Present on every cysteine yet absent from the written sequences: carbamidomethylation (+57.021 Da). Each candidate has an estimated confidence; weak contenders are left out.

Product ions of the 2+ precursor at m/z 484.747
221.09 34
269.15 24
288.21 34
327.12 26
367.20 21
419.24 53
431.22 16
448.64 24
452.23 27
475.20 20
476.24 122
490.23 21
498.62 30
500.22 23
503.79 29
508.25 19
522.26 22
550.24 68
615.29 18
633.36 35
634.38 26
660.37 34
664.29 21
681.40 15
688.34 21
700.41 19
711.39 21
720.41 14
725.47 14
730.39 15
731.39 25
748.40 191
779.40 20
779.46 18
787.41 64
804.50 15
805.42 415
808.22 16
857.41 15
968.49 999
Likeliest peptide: YGDK[+86.0368]MLR (confidence 90%)
Mods: hydroxyisobutyrylation on K4; Formula: C42H69N11O13S; Matched intensity: 39%; Cleavages seen: 4 of 6; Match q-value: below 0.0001; Taxon: Mus musculus
Interpreted peaks: 419.24: y3; 633.36: y4; 748.40: y5; 805.42: y6; 221.09: b2; 550.24: b4; 730.39: y5-H2O; 731.39: y5-NH3; 787.41: y6-H2O; 476.24: precursor-NH3²⁺

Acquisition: The analysed material came from Mus musculus. Experimental condition: material: kidney. Enzyme: trypsin. Acquired on timsTOF Pro. Processing: isotope clusters collapsed and converted to charge 1; other peaks left as measured.